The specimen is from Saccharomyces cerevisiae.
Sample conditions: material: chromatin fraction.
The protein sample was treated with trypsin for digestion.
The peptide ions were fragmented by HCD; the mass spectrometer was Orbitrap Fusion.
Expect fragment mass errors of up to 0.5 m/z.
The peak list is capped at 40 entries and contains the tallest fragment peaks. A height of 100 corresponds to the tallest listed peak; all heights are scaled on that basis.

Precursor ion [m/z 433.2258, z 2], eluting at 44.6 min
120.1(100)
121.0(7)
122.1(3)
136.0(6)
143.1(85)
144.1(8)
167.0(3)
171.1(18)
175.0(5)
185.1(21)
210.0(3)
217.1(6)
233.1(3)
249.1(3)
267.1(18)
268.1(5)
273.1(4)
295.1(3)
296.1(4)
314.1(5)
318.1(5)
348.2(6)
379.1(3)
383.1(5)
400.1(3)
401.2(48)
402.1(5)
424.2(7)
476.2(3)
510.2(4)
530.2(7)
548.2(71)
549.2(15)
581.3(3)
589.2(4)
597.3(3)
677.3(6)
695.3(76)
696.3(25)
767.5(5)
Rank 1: GLFFSER(+10)
Confidence: secure, 99%
PTMs: a heavy SILAC label on R7
Elemental formula: C34[13C]6H58N6[15N]4O11
Error: +0.1 ppm
Intensity explained: 83%
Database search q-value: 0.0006
Taxon: Saccharomyces cerevisiae
Precursor neutral mass: 864.437 Da
Order not fixed by the main ion series: G1-L2
Peak labels:
- 185.1: y1
- 314.1: y2
- 401.2: y3
- 548.2: y4
- 695.3: y5
- 348.2: y5++
- 171.1: b2
- 318.1: b3
- 167.0: y1-H2O
- 296.1: y2-H2O
- 383.1: y3-H2O
- 530.2: y4-H2O
- 677.3: y5-H2O
- 143.1: a2
- 424.2: precursor-H2O++
- 120.1: imm. F
- 402.1: y3 13C
- 549.2: y4 13C
- 696.3: y5 13C